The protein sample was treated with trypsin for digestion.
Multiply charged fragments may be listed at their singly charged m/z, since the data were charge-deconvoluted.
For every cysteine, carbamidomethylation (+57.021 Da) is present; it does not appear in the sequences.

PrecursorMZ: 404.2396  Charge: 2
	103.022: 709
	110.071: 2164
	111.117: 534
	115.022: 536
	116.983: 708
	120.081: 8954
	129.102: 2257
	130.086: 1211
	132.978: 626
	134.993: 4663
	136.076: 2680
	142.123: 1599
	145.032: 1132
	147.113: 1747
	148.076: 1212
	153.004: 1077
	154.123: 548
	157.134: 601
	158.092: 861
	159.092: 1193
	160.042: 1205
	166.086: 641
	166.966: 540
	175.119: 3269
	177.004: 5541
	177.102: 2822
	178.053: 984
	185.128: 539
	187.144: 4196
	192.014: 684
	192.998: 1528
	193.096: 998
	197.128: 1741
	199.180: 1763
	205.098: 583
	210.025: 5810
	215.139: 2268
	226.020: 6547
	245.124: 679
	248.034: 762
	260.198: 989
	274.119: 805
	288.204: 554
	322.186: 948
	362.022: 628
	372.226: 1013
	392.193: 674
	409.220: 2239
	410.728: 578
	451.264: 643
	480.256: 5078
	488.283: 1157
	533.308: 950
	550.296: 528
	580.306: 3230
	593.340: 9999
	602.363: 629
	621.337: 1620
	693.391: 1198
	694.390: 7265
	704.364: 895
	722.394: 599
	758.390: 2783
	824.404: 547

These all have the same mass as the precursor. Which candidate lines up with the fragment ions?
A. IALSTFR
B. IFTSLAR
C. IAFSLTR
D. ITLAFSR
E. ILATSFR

D: ITLAFSR. Matched b and y ions per candidate: 4 for A, 2 for B, 3 for C, 6 for D and 4 for E.

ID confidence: fairly high, 95%
What each peak is:
imm. F	120.081
y1-NH3	158.092
y1	175.119
a2	187.144
b2-H2O	197.128
b2	215.139
y2-NH3	245.124
y3-NH3	392.193
y3	409.220
y4	480.256
y5	593.340
y6	694.390